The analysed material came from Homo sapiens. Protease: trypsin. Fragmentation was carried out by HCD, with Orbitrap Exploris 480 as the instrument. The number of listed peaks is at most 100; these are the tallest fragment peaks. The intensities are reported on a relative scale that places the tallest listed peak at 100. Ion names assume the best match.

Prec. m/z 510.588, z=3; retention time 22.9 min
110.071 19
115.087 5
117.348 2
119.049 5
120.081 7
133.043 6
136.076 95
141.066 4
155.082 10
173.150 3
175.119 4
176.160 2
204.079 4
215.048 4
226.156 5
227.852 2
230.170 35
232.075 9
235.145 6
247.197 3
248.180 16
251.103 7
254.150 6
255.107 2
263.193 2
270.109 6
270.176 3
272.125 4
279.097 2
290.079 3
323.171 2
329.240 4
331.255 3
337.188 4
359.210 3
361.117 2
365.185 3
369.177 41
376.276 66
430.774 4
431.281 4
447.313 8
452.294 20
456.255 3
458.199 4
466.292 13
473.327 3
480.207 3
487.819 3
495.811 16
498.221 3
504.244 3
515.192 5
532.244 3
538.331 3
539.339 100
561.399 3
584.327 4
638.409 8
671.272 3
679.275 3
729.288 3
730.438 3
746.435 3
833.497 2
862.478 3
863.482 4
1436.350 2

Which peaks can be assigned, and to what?
133.043 -> imm. C(cam), 136.076 -> imm. Y, 155.082 -> int PG, 204.079 -> a2, 230.170 -> cleaved tag, 232.075 -> b2, 251.103 -> int DY-CO, 254.150 -> int PGV, 270.176 -> y2²⁺, 272.125 -> int GVD, 279.097 -> int DY, 290.079 -> int C[Carbamidomethyl]E, 361.117 -> b3, 369.177 -> int PGVD, 376.276 -> y1, 515.192 -> b5, 532.244 -> int PGVDY, 539.339 -> y2, 638.409 -> y3, 729.288 -> b7

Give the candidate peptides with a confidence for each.
AC[Carbamidomethyl]EPGVDYVYK[TMT6plex] (prob. 99%)